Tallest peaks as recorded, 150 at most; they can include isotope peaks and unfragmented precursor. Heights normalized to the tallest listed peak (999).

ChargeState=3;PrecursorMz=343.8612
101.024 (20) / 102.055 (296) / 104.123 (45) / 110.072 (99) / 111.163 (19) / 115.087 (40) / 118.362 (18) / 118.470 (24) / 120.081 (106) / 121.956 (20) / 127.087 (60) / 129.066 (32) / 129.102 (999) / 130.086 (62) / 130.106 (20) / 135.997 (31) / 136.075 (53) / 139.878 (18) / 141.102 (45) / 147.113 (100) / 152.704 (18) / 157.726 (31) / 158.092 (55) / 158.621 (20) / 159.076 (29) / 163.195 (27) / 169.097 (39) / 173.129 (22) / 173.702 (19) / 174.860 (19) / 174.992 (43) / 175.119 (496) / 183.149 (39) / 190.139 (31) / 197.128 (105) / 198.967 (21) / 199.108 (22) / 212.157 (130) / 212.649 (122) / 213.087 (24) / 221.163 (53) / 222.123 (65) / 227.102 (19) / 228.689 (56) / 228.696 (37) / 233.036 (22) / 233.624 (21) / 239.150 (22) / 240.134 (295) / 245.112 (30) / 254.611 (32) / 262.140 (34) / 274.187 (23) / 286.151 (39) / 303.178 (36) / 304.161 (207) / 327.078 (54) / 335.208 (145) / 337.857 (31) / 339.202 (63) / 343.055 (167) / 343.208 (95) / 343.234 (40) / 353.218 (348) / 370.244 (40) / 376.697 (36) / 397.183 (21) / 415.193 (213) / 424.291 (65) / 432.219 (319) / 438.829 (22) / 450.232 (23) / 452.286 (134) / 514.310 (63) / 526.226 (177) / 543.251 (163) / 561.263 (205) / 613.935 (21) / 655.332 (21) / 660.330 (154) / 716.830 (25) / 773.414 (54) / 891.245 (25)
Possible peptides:
1) QKIVEQER, very strong
Modifications: none; Precursor mass error: +0.3 ppm; Backbone bonds with an ion: 6 of 7; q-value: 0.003; Protein: Nuclear mitotic apparatus protein 1 (Numa1, E9Q7G0); Position in protein: 1410-1417; Organism: Mus musculus; Order not fixed by the main ion series: Q1-K2
Identified fragments: Imm-E 102.055, b2-H2O++ 120.081, y1-NH3 158.092, y1 175.119, b2-H2O 239.150, b2-NH3 240.134, y2-H2O 286.151, y2 304.161, precursor-H2O+++ 337.857, b3-NH3 353.218, b3 370.244, y3-NH3 415.193, y3 432.219, b4-NH3 452.286, y4-H2O 543.251, y4 561.263, y5 660.330, y6 773.414

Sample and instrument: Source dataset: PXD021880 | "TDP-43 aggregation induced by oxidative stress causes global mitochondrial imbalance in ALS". The material is from Mus musculus. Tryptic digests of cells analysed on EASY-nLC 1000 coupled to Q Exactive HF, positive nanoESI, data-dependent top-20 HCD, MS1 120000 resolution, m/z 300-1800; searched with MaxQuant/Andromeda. Digest: trypsin. MS instrument: Q Exactive HF. The software merged each recognised isotope cluster into one peak at charge 1.